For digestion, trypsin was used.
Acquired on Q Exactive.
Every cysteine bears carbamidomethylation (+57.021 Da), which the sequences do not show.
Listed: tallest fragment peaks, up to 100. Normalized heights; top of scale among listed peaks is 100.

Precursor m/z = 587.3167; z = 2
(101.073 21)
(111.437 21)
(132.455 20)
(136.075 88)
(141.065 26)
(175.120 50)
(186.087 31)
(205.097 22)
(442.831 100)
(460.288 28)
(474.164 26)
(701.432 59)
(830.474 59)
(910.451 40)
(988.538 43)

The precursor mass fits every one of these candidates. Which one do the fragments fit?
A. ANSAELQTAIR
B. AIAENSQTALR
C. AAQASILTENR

Answer: A

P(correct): 99%
Fragment ions:
mz,ion
175.120,y(1)
186.087,b(2)
460.288,y(4)
701.432,y(6)
830.474,y(7)
988.538,y(9)